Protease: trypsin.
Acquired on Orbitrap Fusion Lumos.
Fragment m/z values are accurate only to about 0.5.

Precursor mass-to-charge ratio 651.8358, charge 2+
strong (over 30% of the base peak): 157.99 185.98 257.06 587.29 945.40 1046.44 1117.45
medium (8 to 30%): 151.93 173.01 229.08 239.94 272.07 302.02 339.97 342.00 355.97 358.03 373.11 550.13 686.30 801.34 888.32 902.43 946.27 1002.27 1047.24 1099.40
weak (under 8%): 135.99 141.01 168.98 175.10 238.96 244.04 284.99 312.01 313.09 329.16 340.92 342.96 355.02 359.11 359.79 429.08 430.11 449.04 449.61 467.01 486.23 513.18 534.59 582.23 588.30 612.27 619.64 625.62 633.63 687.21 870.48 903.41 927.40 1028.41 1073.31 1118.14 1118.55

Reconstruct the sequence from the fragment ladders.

Taking the precursor at m/z 651.8358 with its charge of 2+, we get a neutral mass of 1301.657 Da.

y series, read from the C-terminus, starting from water plus a proton (19.018):
y1 175.10: +156.08 = R
y2 272.07: +96.97 = P
y3 373.11: +101.04 = T
y4 486.23: +113.12 = L/I
y5 587.29: +101.06 = T
y6 686.30: +99.01 = V
y7 801.34: +115.04 = D
y8 888.32: +86.98 = S
y9 945.40: +57.08 = G
y10 1046.44: +101.04 = T
y11 1117.45: +71.01 = A
Difference between MH+ and the last y ion: 185.21 = maybe A + N, or G + K/Q; order not shown

Stepping through the b ions from the N-terminus, beginning from a proton (1.007):
b2 185.98: +184.97 = maybe A + N, or G + K/Q; order not shown
b3 257.06: +71.08 = A
b4 358.03: +100.97 = T

These singly charged ions give only part of the sequence: [184.97]ATGSDVTLTPR. I and L are not distinguished.

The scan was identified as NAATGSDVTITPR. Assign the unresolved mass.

Gap 184.97 -> NA (185.080)
Total: 1301.658 Da calculated, 1301.657 Da from the precursor.

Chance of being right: 99%
Peak identities: 175.10 = y1, 272.07 = y2, 373.11 = y3, 486.23 = y4, 587.29 = y5, 686.30 = y6, 801.34 = y7, 888.32 = y8, 945.40 = y9, 1046.44 = y10, 1117.45 = y11, 185.98 = b2, 257.06 = b3, 358.03 = b4, 355.02 = y3-H2O, 927.40 = y9-H2O, 1028.41 = y10-H2O, 1099.40 = y11-H2O, 168.98 = b2-NH3, 238.96 = b3-H2O, 239.94 = b3-NH3, 339.97 = b4-H2O, 157.99 = a2, 229.08 = a3, 588.30 = y5 M+1, 687.21 = y6 M+1, 946.27 = y9 M+1